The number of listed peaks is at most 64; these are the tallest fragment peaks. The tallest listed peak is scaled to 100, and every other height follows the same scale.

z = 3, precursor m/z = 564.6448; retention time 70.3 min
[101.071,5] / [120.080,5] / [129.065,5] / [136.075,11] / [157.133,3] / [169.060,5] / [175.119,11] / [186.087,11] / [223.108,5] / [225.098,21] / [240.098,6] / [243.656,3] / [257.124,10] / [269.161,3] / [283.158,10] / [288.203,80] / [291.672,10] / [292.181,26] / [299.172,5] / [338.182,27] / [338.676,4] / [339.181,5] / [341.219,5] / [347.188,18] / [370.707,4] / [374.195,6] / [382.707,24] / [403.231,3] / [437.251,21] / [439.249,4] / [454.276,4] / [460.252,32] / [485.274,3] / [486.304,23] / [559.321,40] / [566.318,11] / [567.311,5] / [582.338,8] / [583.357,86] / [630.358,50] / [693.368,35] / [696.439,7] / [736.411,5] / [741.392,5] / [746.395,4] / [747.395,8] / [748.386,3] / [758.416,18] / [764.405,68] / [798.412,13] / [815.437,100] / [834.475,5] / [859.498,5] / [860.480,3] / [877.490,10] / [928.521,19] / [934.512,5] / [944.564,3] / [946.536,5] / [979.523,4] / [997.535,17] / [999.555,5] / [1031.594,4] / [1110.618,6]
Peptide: SHIVQQAIGQAVGDLR
Reliability: very strong
Close rivals: -
PTMs: none
Mass error: +0.7 ppm
Backbone bonds with an ion: 14 of 15
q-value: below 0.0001
Observed mass: 1690.913 Da
Peak annotations: y1 = 175.119; y2 = 288.203; y3 = 403.231; y4 = 460.252; y5 = 559.321; y6 = 630.358; y7 = 758.416; y8 = 815.437; y9 = 928.521; y10 = 999.555; b2 = 225.098; b3 = 338.182; b4 = 437.251; b5^2 = 283.158; b6 = 693.368; b6^2 = 347.188; b7 = 764.405; b7^2 = 382.707; b8 = 877.490; b8^2 = 439.249; b9 = 934.512; b11^2 = 567.311; y7-17 = 741.392; y7-18^2 = 370.707; y8-17 = 798.412; b6-17^2 = 338.676; b7-18 = 746.395; b7-17^2 = 374.195; a7 = 736.411; internal GQ = 186.087; internal QQ = 257.124; internal IGQ = 299.172; internal IVQ = 341.219; immonium Q = 101.071
Looks chimeric with: KKFETLSYLPPLTR, 3+, precursor 564.99. Ions: y4 = 486.304; y5 = 583.357; y6 = 696.439; b7 = 834.475; y7 = 859.498; y8 = 946.536; b8 = 997.535; b9 = 1110.618

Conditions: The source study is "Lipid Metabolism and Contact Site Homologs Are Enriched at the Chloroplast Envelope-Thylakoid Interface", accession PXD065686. Derived from Lathyrus oleraceus. Pea chloroplasts were lysed, and membranes were separated on discontinuous then continuous sucrose gradients. Fractions were TCA-precipitated, gel-loaded and digested in-gel with trypsin. Peptides were run by nano-LC-MS/MS on a CSH C18 column with an Orbitrap Eclipse and searched with Mascot. The sample was digested using trypsin. Spectrometer: Orbitrap Eclipse.